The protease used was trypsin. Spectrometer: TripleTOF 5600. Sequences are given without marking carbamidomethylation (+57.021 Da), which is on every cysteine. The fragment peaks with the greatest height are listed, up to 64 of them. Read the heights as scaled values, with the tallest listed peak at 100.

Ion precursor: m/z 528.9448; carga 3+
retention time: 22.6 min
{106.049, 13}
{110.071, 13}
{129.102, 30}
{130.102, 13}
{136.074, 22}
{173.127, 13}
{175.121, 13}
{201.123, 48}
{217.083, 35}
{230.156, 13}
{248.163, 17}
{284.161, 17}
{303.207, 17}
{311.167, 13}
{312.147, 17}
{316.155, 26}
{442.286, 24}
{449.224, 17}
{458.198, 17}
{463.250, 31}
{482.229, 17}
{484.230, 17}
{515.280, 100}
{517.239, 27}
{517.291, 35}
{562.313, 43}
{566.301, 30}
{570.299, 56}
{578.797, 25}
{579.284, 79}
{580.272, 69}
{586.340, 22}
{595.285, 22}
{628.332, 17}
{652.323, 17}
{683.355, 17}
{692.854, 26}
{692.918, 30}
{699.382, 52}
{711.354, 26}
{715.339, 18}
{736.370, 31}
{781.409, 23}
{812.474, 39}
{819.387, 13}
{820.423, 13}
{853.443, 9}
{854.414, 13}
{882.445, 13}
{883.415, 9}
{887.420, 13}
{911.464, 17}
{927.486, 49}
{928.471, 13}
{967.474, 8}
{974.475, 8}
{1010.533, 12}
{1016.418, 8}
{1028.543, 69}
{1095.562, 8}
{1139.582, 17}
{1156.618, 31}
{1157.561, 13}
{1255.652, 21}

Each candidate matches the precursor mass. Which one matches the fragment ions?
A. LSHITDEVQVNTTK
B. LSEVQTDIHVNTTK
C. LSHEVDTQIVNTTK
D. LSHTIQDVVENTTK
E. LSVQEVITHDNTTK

Select B (LSEVQTDIHVNTTK).

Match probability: 0.99
Marked peaks: immonium H 110.071, y1-18 129.102, a2 173.127, b2 201.123, y2 248.163, y4 463.250, y5 562.313, y10-17(2+) 570.299, y10(2+) 578.797, y11(2+) 628.332, y12(2+) 692.854, y6 699.382, b13-17(2+) 711.354, y13(2+) 736.370, y7 812.474, y8 927.486, y9-18 1010.533, y9 1028.543, y10-17 1139.582, y10 1156.618, y11 1255.652